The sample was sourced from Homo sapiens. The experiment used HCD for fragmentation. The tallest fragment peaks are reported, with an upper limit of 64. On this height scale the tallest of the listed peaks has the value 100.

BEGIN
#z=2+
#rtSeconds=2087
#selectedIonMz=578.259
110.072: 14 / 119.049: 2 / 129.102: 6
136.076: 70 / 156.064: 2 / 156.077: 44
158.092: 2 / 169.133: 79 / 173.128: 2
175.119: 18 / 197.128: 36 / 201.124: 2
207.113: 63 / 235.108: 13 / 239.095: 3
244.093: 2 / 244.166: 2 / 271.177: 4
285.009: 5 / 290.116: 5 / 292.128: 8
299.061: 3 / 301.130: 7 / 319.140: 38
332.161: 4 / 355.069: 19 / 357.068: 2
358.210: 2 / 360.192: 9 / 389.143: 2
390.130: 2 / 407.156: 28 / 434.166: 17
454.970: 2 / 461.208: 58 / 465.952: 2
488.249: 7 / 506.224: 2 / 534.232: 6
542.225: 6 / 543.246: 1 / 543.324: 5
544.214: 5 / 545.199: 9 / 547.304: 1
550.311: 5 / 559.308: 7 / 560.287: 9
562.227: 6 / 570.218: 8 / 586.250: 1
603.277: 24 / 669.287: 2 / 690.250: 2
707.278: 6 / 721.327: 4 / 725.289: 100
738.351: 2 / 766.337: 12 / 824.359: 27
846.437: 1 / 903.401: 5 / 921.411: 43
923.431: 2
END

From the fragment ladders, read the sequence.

A precursor at m/z 578.259 with charge 2+ means a neutral mass of 1154.503 Da.

With water plus a proton (19.018) as the starting point, the y ladder from the C-terminus reads:
y1 156.077: +137.059 = H
y2 319.140: +163.063 = Y
y3 434.166: +115.026 = D
y4 562.227: +128.061 = Q
y5 725.289: +163.062 = Y
y6 824.359: +99.070 = V
y7 921.411: +97.052 = P
MH+ - last y ion: 234.10 = a gap that may be A + Y, or F + S, or H + P (this step gives no order)

Reading from the N-terminal end, the b series starts at a proton (1.007):
b2 235.108: +234.101 = a gap that may be A + Y, or F + S, or H + P (this step gives no order)
b3 332.161: +97.053 = P

Combined: [234.101]PVYQDYH. These steps give only the mass of each gap.

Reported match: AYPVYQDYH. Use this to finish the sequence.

AY weighs 234.100, for the gap of 234.101.
Its calculated mass is 1154.503 Da, and the precursor gives 1154.503.

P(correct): 0.99
Marked peaks: imm. H 110.072 | imm. Y 136.076 | y1 156.077 | int. PV-28 169.133 | int. PV 197.128 | a2 207.113 | b2 235.108 | int. QD 244.093 | int. YQ 292.128 | y2-18 301.130 | y2 319.140 | b3 332.161 | int. YPV 360.192 | int. YQD 407.156 | y3 434.166 | y7^2 461.208 | int. PVYQ 488.249 | int. VYQD 506.224 | y8-17^2 534.232 | y4-18 544.214 | y4-17 545.199 | y4 562.227 | int. YQDY 570.218 | int. PVYQD 603.277 | y5-18 707.278 | y5 725.289 | int. PVYQDY 766.337 | y6 824.359 | y7-18 903.401 | y7 921.411